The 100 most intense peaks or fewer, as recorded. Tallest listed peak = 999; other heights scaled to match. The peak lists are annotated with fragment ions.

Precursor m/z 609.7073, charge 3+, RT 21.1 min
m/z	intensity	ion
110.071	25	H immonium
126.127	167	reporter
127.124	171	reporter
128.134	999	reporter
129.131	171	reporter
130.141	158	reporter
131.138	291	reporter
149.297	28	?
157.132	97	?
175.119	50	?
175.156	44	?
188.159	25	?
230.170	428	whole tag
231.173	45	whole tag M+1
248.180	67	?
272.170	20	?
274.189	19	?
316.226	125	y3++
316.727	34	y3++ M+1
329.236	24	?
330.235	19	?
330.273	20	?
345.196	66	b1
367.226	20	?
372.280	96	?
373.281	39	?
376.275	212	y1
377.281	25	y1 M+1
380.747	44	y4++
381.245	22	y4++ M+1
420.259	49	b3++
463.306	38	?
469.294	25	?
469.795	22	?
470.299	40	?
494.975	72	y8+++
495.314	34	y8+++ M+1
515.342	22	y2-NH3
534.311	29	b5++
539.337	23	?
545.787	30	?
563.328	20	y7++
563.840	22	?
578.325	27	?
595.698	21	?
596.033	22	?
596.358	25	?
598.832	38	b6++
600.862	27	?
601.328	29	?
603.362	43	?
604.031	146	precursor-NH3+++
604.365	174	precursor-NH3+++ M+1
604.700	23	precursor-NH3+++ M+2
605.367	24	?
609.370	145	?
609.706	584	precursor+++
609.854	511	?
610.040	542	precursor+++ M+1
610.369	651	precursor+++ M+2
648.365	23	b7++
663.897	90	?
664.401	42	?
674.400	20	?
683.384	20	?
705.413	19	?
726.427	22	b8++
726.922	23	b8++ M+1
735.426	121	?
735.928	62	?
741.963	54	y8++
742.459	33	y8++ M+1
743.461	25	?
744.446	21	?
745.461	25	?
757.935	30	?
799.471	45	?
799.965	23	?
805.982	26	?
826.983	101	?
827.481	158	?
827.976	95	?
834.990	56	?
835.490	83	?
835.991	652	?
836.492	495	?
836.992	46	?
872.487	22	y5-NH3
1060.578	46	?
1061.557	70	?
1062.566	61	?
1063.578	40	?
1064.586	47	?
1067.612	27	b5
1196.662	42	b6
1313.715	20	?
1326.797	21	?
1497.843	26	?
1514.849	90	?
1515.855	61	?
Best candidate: [+229.1629]-DK[+229.1629]HVEEVRK[+229.1629]
Chance of being right: 99%
Runners-up: n/a
PTMs: a TMT 6/10/11-plex tag on the N-terminus, a TMT 6/10/11-plex tag on K2 and a TMT 6/10/11-plex tag on K9
Elemental formula: C72[13C]12H142N19[15N]3O22
Theoretical neutral mass: 1826.0983 Da
Error: +1.0 ppm

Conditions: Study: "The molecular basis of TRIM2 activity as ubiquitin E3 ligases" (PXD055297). The study covers Homo sapiens and Mus musculus. Conditions of this sample: method: TMT isobaric labelling, high pH reversed-phase fractionation, nanoLC-MS/MS DDA; fraction: fraction 11. Proteins were proteolysed with trypsin. Fragmentation was carried out by HCD.